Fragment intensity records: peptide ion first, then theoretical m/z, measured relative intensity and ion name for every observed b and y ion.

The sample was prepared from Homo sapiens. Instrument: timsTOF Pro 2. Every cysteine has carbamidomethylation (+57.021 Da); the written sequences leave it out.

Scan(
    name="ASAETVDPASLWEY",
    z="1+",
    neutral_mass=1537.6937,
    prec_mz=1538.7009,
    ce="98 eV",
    m_z=[230.114,311.124,359.156,460.204,497.203,559.272,610.287,674.299,697.319,768.356,771.352,842.389,865.409,929.421,980.436,1042.505,1180.552,1228.584,1309.595,1357.627],
    h=[19,8,69,100,50,68,34,93,10,2,21,32,43,18,6,18,3,8,2,3],
    annotation=["b3","y2","b4","b5","y3","b6","y4","b7","y5","y6","b8","b9","y7","b10","y8","b11","y10","b12","y11","b13"]
)

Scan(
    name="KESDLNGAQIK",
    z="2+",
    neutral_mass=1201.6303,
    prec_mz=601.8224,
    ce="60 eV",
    m_z=[258.145,260.197,345.177,388.255,459.293,460.204,516.314,573.288,630.357,687.331,743.441,744.352,815.389,858.468,943.448,945.500,1056.532,1074.543],
    h=[68,95,40,38,37,80,58,34,69,53,30,100,71,48,42,54,17,54],
    annotation=["b2","y2","b3","y3","y4","b4","y5","b5","y6","b6","y7","b7","b8","y8","b9","y9","b10","y10"]
)

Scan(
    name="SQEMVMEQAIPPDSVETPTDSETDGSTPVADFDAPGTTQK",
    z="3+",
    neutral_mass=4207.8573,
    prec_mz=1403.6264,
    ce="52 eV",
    m_z=[345.140,376.219,476.181,477.267,575.249,631.341,702.378,706.290,724.357,817.405,835.332,963.391,964.473,1034.428,1079.500,1147.512,1150.537,1169.022,1219.546,1346.659,1447.706,1531.683,1534.738,1591.760,1642.745,1706.787,1807.834],
    h=[100,49,64,32,55,39,48,57,36,54,19,36,16,86,47,17,31,33,36,16,36,54,8,24,29,8,18],
    annotation=["b3","y3","b4","y4","b5","y6","y7","b6","y14(2+)","y8","b7","b8","y9","b9","y10","b10","y11","y23(2+)","y24(2+)","y13","y14","y30(2+)","y15","y16","b15","y17","y18"]
)

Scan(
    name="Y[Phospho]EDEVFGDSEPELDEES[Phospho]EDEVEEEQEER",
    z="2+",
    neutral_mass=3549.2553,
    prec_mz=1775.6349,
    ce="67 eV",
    m_z=[175.119,304.162,433.204,561.263,690.305,819.348,920.307,948.391,1047.459,1176.501,1291.528,1348.462,1420.571,1477.504,1587.569,1590.588],
    h=[56,100,55,90,76,57,51,51,49,58,76,60,23,66,22,42],
    annotation=["y1","y2","y3","y4","y5","y6","b7","y7","y8","y9","y10","b11","y11","b12","y12","b13"]
)

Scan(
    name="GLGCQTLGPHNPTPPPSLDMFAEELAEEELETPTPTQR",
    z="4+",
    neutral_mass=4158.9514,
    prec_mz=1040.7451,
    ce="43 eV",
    m_z=[171.113,175.119,303.178,388.165,404.225,501.278,568.269,602.326,616.796,617.271,667.320,699.378,715.846,730.355,764.372,787.377,800.426,856.415,929.469,936.447,970.470,1021.488,1035.990,1042.553,1109.525,1135.531,1145.043,1168.534,1171.595,1209.564,1232.584,1300.638,1330.628,1333.632,1365.644,1429.681,1430.668,1430.685,1464.695,1500.718,1559.710,1711.822,1742.844,1942.924],
    h=[67,79,6,37,7,56,32,37,48,55,48,100,57,37,61,27,48,67,39,16,28,29,33,44,32,33,23,27,33,39,28,31,6,45,37,47,31,65,39,26,7,29,19,8],
    annotation=["b2","y1","y2","b4","y3","y4","b11(2+)","y5","b12(2+)","b6","b13(2+)","y6","b14(2+)","b7","b15(2+)","b8","y7","b17(2+)","y8","y16(2+)","b19(2+)","b10","b20(2+)","y9","b21(2+)","b11","b22(2+)","y20(2+)","y10","b23(2+)","b12","y11","b25(2+)","b13","y24(2+)","y12","b27(2+)","b14","y26(2+)","y13","b29(2+)","b17","y15","y17"]
)

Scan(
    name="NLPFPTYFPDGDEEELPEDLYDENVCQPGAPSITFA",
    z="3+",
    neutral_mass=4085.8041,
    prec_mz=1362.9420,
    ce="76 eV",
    m_z=[228.134,237.123,325.187,338.171,451.255,472.255,538.287,569.308,635.340,670.356,706.377,763.398,833.419,860.451,980.488,988.510,1148.541,1192.567,1247.609,1249.589,1361.652,1364.616,1490.694,1605.721,1622.701,1751.744,1768.785,1864.828,1996.896],
    h=[28,26,29,33,22,20,22,26,100,13,13,4,21,38,46,8,23,29,15,34,15,11,12,7,3,16,8,15,10],
    annotation=["b2","y2","b3","y3","y4","b4","y5","b5","y6","b6","y7","y8","b7","y9","b8","y10","y11","b10","y12","b11","y13","b12","y14","y15","b14","b15","y16","b16","y18"]
)

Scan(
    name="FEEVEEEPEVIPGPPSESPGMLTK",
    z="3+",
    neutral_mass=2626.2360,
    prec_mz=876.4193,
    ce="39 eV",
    m_z=[147.113,248.160,277.118,361.245,406.161,492.285,505.229,523.763,549.307,572.289,600.800,634.272,646.359,733.391,763.314,862.434,892.357,949.466,1046.519,1118.452,1143.571,1200.593,1217.521,1297.646],
    h=[66,79,63,90,100,55,57,81,57,67,50,92,54,56,34,39,35,67,76,35,90,47,44,11],
    annotation=["y1","y2","b2","y3","b3","y4","b4","y10(2+)","y5","y11(2+)","y12(2+)","b5","y6","y7","b6","y8","b7","y9","y10","b9","y11","y12","b10","y13"]
)

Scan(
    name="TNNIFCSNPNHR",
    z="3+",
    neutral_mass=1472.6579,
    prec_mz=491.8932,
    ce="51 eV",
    m_z=[216.098,312.178,330.141,426.221,516.227,523.274,637.316,650.280,724.349,884.379,1031.448],
    h=[32,21,54,31,27,100,36,13,5,53,35],
    annotation=["b2","y2","b3","y3","y8(2+)","y4","y5","b11(2+)","y6","y7","y8"]
)

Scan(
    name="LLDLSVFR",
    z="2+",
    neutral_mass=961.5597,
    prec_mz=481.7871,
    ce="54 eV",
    m_z=[175.119,227.175,322.187,342.202,421.256,508.288,621.372,736.399,849.483],
    h=[60,57,17,53,37,54,97,100,59],
    annotation=["y1","b2","y2","b3","y3","y4","y5","y6","y7"]
)

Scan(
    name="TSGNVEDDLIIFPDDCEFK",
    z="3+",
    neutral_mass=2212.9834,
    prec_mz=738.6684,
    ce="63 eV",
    m_z=[246.108,294.181,360.151,423.224,455.684,459.220,529.218,583.254,588.262,698.281,703.289,813.308,818.316,910.361,931.400,1044.484,1057.430,1170.514,1283.598],
    h=[65,86,60,33,74,89,91,100,61,31,49,25,69,84,67,91,38,47,49],
    annotation=["b3","y2","b4","y3","y7(2+)","b5","y8(2+)","y4","b6","y5","b7","y6","b8","y7","b9","b10","y8","y9","y10"]
)